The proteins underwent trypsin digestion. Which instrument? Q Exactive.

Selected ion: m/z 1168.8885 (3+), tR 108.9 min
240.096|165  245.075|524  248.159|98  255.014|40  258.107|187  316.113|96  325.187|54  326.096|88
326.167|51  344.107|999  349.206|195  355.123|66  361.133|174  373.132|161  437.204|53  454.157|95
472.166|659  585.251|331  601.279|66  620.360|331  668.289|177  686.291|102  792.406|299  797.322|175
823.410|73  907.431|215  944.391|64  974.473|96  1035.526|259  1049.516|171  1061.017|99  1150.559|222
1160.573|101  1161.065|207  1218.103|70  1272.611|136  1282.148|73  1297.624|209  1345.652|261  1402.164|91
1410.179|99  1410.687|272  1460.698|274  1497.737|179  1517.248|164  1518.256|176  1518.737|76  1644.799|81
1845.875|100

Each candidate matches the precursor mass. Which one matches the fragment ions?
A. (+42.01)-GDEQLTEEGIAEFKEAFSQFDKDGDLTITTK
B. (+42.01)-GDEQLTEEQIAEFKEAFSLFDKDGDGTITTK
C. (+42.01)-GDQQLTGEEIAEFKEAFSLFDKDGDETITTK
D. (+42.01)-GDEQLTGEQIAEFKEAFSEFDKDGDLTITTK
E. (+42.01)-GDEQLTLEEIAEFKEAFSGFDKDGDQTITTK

Candidate B, (+42.01)-GDEQLTEEQIAEFKEAFSLFDKDGDGTITTK.

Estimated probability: 0.99
Ion assignments: [(248.159, "y2 +TK"), (349.206, "y3 +T"), (620.360, "y6 +GTI"), (792.406, "y8 +GD"), (907.431, "y9 +D"), (1035.526, "y10 +K"), (1150.559, "y11 +D"), (1297.624, "y12 +F"), (1410.687, "y13 +L"), (1497.737, "y14 +S"), (1644.799, "y15 +F"), (1160.573, "y21^2"), (1345.652, "y24^2 +EQI"), (1410.179, "y25^2 +E"), (1460.698, "y26^2 +T"), (1517.248, "y27^2 +L"), (344.107, "b3 +(+42.01)-GDE"), (472.166, "b4 +Q"), (585.251, "b5 +L"), (686.291, "b6 +T"), (944.391, "b8 +EE"), (1272.611, "y23-17^2"), (326.096, "b3-18"), (454.157, "b4-18"), (668.289, "b6-18"), (797.322, "b7-18"), (316.113, "a3"), (240.096, "EQ-18 internal"), (245.075, "DE internal"), (258.107, "EQ internal"), (355.123, "DEQ-18 internal"), (373.132, "DEQ internal"), (1161.065, "y21^2 13C")]